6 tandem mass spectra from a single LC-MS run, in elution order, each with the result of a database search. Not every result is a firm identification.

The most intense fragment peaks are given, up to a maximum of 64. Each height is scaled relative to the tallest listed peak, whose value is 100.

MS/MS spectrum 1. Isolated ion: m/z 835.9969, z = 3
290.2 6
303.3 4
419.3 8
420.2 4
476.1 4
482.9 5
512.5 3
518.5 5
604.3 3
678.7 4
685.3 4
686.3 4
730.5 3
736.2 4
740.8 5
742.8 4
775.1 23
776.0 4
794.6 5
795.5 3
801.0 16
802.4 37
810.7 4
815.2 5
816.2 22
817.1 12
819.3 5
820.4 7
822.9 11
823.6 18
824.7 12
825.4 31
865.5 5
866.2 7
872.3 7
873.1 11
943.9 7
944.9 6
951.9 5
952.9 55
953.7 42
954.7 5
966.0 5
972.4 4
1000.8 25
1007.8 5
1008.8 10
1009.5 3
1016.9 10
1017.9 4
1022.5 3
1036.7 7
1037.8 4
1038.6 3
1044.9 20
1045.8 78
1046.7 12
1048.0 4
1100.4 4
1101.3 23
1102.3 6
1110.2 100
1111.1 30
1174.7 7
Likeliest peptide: unknown

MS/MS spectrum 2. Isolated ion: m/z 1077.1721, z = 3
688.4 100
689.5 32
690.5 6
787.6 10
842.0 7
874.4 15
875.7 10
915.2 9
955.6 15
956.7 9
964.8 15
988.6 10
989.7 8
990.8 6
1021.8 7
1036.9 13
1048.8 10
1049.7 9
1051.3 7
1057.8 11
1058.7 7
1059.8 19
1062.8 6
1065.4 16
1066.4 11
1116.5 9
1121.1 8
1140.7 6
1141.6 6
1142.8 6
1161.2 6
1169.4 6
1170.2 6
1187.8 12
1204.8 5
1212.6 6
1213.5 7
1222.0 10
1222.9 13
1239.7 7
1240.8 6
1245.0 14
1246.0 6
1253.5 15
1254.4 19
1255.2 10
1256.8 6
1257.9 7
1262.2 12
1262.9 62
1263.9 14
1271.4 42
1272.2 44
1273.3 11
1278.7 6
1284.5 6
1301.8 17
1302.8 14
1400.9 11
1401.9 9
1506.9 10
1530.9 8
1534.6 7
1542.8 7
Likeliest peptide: QKQEEESLGQVTDQVEVN(deam)AQNSVPDEEAK
Estimated confidence: 40%
Lower-ranked matches: QKQEEESLGQVTDQ(deam)VEVNAQNSVPDEEAK (15%); Q(deam)KQEEESLGQVTDQVEVNAQNSVPDEEAK (10%); QKQEEESLGQ(deam)VTDQVEVNAQNSVPDEEAK (10%)
Positional isomers that this scan does not fully resolve.
Annotation (top candidate): 688.4: y6; 689.5: y6 M+1; 787.6: y7; 874.4: y8; 915.2: b16^2; 955.6: b17-H2O^2 or b8-NH3; 964.8: b17^2; 988.6: y9; 1048.8: b19-H2O^2; 1057.8: b19^2; 1140.7: b10-NH3; 1187.8: y11; 1239.7: b11-NH3; 1240.8: b11-NH3 M+1; 1256.8: b11; 1262.9: b23-H2O^2; 1271.4: b23^2; 1302.8: y12; 1506.9: b27^2; 1530.9: y14

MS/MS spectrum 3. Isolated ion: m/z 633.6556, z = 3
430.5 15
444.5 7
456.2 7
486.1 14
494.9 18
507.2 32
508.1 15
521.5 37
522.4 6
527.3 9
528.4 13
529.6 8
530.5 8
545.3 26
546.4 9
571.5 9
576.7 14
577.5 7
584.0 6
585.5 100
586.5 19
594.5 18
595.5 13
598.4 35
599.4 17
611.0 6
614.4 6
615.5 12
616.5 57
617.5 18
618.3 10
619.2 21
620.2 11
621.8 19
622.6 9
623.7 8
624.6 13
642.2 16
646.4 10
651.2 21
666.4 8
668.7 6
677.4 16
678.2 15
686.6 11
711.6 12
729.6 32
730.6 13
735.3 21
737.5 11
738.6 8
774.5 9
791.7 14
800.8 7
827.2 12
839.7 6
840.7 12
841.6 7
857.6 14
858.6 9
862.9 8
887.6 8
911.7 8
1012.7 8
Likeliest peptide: C(cam)DRVDQLTAQ(-nh3)LADLAAR
Estimated confidence: 65%
Annotation: 430.5: y4; 444.5: b7^2; 494.9: b8^2; 507.2: y10^2; 521.5: b9-H2O^2; 545.3: y5; 546.4: y5 M+1; 616.5: y6; 617.5: y6 M+1; 646.4: b5; 711.6: y7-H2O; 729.6: y7; 730.6: y7 M+1; 774.5: b6; 840.7: y8; 841.6: y8 M+1; 887.6: b7; 911.7: y9; 1012.7: y10

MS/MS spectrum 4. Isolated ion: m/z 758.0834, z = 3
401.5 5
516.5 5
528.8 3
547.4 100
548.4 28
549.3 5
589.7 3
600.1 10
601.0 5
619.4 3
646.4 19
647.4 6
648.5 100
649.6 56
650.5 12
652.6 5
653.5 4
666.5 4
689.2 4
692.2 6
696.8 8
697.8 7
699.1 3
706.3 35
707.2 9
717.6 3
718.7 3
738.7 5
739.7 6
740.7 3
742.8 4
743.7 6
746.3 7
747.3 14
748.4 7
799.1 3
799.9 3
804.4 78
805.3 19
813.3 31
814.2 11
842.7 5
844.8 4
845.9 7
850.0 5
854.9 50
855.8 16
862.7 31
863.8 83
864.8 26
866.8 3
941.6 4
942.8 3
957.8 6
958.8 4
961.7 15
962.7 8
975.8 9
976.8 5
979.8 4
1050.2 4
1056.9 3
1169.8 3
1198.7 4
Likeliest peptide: TEC(pam)IKPVVQEVLTITPFQR
Estimated confidence: 70%
Annotation: 547.4: y4; 548.4: y4 M+1; 600.1: b10^2; 646.4: b5; 647.4: b5 M+1; 648.5: y5; 666.5: y11^2; 706.3: b12^2; 813.3: b14^2; 854.9: b15-H2O^2; 862.7: y7; 863.8: b15^2; 941.6: b8; 975.8: y8; 976.8: y8 M+1; 1198.7: b10

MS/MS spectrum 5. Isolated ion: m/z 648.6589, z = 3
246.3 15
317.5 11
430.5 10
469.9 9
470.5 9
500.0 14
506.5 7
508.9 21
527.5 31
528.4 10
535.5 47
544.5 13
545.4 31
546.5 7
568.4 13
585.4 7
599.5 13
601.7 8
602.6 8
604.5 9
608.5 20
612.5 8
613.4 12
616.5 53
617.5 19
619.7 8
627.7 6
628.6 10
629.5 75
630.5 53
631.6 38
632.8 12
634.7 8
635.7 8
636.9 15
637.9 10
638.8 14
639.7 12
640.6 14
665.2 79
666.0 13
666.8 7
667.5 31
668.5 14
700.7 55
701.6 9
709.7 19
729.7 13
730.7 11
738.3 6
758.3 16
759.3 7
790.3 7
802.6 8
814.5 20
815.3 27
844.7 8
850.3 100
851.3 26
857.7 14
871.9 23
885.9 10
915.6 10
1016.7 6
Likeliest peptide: (fo)-C(cam)DRVDQLTAQLADLAAR
Estimated confidence: 75%
Annotation: 246.3: y2; 317.5: y3; 430.5: y4; 500.0: b8-H2O^2; 506.5: y10-H2O^2; 508.9: b8^2; 535.5: b9-H2O^2; 544.5: b9^2; 545.4: y5; 546.5: y5 M+1; 599.5: b10-H2O^2 or y6-NH3; 608.5: b10^2; 616.5: y6; 617.5: y6 M+1; 665.2: b11^2; 700.7: b12^2; 729.7: y7; 758.3: b13^2; 802.6: b6; 814.5: b14^2; 850.3: b15^2; 857.7: y8; 915.6: b7; 1016.7: b8

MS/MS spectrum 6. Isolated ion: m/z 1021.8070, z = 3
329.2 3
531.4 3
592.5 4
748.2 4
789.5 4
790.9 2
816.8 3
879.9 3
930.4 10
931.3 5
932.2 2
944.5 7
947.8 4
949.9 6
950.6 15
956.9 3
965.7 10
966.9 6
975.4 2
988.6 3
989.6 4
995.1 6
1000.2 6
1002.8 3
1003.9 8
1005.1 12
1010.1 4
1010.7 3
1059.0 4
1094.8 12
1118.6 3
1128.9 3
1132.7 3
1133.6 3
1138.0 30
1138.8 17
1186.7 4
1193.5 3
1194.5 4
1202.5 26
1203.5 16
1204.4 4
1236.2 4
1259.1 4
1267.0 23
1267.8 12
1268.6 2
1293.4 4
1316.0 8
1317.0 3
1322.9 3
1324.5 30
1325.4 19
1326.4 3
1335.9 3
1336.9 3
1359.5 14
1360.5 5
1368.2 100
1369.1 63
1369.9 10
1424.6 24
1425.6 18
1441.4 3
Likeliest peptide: TNISDEESEQATEM(ox)LVHN(deam)AQNLMQSVK
Estimated confidence: 65%
Lower-ranked matches: TNISDEESEQATEM(ox)LVHNAQN(deam)LMQSVK (10%)
Positional isomers that this scan does not fully resolve.
Annotation (top candidate): 329.2: b3; 531.4: b5; 592.5: y5; 789.5: b7; 879.9: y15^2; 930.4: y16^2 or y8-NH3; 950.6: y25^3; 965.7: b17^2 or y17^2; 1059.0: b19^2; 1094.8: y19^2; 1138.0: y20^2; 1202.5: y21^2; 1267.0: y22^2; 1316.0: y23-H2O^2 or y23-NH3^2; 1324.5: y23^2; 1359.5: y24-H2O^2 or y24-NH3^2; 1368.2: y24^2; 1424.6: y25^2

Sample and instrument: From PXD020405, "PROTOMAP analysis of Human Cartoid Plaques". Derived from Homo sapiens. Conditions of this sample: material: carotid atherosclerotic plaque tissue; clinical group: carotid atherosclerosis; method: SDS-PAGE in-gel tryptic digest, label-free LC-MS/MS; fraction: gel band 4. Proteolytic enzyme: trypsin. Fragmentation used: CID. The fragment scans are low resolution (about ±0.5 m/z).